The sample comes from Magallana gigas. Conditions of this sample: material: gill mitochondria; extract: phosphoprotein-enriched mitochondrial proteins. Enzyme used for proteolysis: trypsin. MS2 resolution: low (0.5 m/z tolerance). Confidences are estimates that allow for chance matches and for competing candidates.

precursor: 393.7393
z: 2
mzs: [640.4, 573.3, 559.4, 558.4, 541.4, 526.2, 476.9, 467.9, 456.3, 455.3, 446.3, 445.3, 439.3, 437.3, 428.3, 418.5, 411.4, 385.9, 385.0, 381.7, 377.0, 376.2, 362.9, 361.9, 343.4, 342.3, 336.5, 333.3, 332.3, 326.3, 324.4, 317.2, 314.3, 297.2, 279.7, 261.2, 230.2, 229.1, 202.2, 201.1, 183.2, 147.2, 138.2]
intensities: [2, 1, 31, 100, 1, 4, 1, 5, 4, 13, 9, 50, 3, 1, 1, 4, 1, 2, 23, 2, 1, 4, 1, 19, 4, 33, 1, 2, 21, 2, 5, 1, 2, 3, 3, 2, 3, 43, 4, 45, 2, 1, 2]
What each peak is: 261.2 (y2), 332.3 (y3), 445.3 (y4), 558.4 (y5), 279.7 (y5 2+), 229.1 (b2), 342.3 (b3), 455.3 (b4), 324.4 (b3-H2O), 201.1 (a2), 385.0 (precursor-H2O 2+), 446.3 (y4 iso1), 456.3 (b4 iso1), 559.4 (y5 iso1)
Peptide candidates: {"DLLLANK": "almost certain"}
Elemental formula: C35H63N9O11; Calculated mass: 785.4647 Da; Mass error: -0.8 ppm; Matched intensity: 82%; Precursor neutral mass: 785.464 Da